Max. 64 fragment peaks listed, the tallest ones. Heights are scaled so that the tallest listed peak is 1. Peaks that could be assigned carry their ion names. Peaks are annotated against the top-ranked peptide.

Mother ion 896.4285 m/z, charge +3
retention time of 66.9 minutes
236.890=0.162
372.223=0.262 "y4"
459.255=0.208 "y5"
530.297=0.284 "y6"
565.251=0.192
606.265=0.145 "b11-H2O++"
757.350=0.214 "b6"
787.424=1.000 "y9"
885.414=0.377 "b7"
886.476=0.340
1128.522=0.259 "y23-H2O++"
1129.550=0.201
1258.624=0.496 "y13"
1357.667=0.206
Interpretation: QREDEVQAGDTTVEDQVGTVASGPAK [90%]
Modified residues: none; Molecular formula: C109H179N33O46; Theoretical neutral mass: 2686.2682 Da; Precursor mass error: -1.7 ppm; Source protein: Leucine-rich repeat flightless-interacting protein 1 (Lrrfip1, Q3UZ39); Residues: 407-432; Organism: Mus musculus; Observed mass: 2686.264 Da; Specificity: one end was not made by the enzyme; Order not fixed by the main ion series: Q1-V6, A8-V13, E14-V17, G18-V20, G23-K26

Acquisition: Sample origin: Mus musculus. Proteins were proteolysed with trypsin. Acquisition: HCD on Orbitrap Exploris 480.